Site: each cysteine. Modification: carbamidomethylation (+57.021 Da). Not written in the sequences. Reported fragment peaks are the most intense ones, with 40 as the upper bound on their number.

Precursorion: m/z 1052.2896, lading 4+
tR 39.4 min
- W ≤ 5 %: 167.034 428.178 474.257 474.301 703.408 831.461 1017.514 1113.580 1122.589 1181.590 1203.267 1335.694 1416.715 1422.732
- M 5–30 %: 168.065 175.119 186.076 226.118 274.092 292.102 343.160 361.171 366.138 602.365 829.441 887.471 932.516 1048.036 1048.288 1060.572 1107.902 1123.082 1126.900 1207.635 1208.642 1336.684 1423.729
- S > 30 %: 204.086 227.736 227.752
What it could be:
- SSSVIQQVGPPLAQGTHSAPTSLPQSDLSQFQTQTQSLVR (90%)
Modifications: none | Formula: C180H293N53O63 | Calculated mass: 4205.1353 Da | Share of listed intensity explained: 28% | Bonds covered: 14 of 39 | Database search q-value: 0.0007 | Neutral mass: 4205.129 Da
Peak annotations:
175.119,y1
932.516,y8
1123.082,b23++ isotope
1208.642,y10 isotope
1207.635,y10
829.441,b8
1060.572,y9
361.171,b4
343.160,b4-H2O
602.365,y5
1423.729,y12 isotope
1048.036,precursor-NH3++++
1048.288,precursor-NH3++++ isotope
1122.589,b23++
1113.580,b23-H2O++
474.301,y4
1335.694,y11
474.257,b5
1422.732,y12
703.408,y6
831.461,y7
428.178,int. PQSD

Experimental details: Protein cleavage by trypsin. The experiment used HCD for fragmentation.